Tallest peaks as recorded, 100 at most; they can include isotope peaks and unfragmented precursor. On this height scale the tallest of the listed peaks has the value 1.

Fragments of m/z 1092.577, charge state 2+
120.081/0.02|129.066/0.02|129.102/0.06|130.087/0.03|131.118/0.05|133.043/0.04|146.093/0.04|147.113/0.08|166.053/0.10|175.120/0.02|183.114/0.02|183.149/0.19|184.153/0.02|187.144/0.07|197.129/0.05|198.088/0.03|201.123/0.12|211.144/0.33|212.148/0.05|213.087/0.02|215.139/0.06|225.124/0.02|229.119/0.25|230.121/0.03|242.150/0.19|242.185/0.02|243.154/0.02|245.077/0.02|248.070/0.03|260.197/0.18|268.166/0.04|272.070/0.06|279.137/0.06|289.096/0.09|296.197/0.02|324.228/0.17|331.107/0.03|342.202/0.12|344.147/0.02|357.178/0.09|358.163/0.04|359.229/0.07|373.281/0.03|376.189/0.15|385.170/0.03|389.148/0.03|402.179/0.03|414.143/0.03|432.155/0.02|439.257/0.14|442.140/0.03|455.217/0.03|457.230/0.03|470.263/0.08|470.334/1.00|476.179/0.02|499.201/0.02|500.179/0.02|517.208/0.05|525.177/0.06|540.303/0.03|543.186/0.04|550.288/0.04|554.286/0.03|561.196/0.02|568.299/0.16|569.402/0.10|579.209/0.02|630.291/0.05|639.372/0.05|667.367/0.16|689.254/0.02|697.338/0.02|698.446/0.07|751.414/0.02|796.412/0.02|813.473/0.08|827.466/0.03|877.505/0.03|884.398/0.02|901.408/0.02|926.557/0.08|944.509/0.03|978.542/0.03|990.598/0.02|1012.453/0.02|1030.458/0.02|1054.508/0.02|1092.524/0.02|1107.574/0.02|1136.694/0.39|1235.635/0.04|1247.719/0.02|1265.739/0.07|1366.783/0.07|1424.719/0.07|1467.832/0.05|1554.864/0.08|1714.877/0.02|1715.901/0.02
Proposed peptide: IDIQC(cam)STTEPILDEVPLIK
Match confidence: secure
Calculated monoisotopic mass: 2183.1395 Da
Matched intensity: 72%
Bonds covered: 16 of 18
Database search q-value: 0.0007
Residues the ladder does not order: I1-D2, P10-I11
Assignments:
| m/z | ion |
|---|---|
| 147.113 | y1 +K |
| 260.197 | y2 +I |
| 373.281 | y3 +L |
| 470.334 | y4 +P |
| 569.402 | y5 +V |
| 698.446 | y6 +E |
| 813.473 | y7 +D |
| 926.557 | y8 +L |
| 1136.694 | y10 +PI |
| 1265.739 | y11 +E |
| 1366.783 | y12 +T |
| 1467.832 | y13 +T |
| 1554.864 | y14 +S |
| 229.119 | b2 +ID |
| 342.202 | b3 +I |
| 470.263 | b4 +Q |
| 630.291 | b5 +C(cam) |
| 129.102 | y1-H2O |
| 130.087 | y1-NH3 |
| 242.185 | y2-H2O |
| 1247.719 | y11-H2O |
| 901.408 | b8-H2O |
| 1030.458 | b9-H2O |
| 201.123 | a2 |
| 183.149 | internal PI-CO |
| 197.129 | internal VP |
| 211.144 | internal PI |
| 242.150 | internal IQ |
| 245.077 | internal DE |
| 248.070 | internal C(cam)S |
| 289.096 | internal QC(cam) |
| 324.228 | internal PIL |
| 344.147 | internal DEV |
| 357.178 | internal DIQ |
| 358.163 | internal LDE |
| 402.179 | internal IQC(cam) |
| 439.257 | internal PILD |
| 457.230 | internal LDEV |
| 517.208 | internal DIQC(cam) |
| 568.299 | internal PILDE |
| 667.367 | internal PILDEV |
| 133.043 | immonium C(cam) |
| 184.153 | internal PI-CO isotope |
| 212.148 | internal PI isotope |
| 230.121 | b2 isotope |
| 243.154 | internal IQ isotope |

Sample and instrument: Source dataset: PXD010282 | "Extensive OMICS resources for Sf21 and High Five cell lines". Organisms in this study: Spodoptera frugiperda and Trichoplusia ni. Sample details: strain: Sf21; material: cells; extract: tryptic peptides, high pH reversed-phase prefractionated; method: MaxQuant Andromeda peak list, HCD FTMS. Digestion of the proteins employed trypsin. Note that fragments of known charge are reported as if singly charged.